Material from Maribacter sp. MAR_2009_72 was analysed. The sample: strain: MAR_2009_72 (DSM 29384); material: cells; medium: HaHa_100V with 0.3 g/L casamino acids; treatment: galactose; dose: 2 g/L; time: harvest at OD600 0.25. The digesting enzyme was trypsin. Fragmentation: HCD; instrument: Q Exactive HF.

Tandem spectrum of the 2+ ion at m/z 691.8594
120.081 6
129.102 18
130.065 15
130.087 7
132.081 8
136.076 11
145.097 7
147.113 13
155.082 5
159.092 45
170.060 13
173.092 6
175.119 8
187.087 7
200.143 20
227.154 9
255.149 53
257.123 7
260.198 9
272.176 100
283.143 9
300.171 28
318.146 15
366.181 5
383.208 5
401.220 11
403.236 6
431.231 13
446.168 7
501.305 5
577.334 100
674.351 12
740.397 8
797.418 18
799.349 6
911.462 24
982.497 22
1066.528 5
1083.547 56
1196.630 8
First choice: WLTANGYPGYLK
Match confidence: confident
Modifications: none; Formula: C67H95N15O17; Calculated monoisotopic mass: 1381.7030 Da; Matched intensity: 73%; Backbone bonds with an ion: 9 of 11; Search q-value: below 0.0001; Precursor neutral mass: 1381.704 Da; Stretches of unproven order: P8-Y10
What each peak is:
272.176 a2
577.334 y5
1083.547 y10
159.092 Imm-W
300.171 b2
911.462 y8
982.497 y9
129.102 y1-H2O
797.418 y7
318.146 int. GYP
431.231 int. PGYL
147.113 y1
136.076 Imm-Y
401.220 b3
260.198 y2
1196.630 y11
740.397 y6
145.097 int. TA-CO
130.087 y1-NH3
173.092 int. TA
1066.528 y10-NH3
383.208 b3-H2O
155.082 int. PG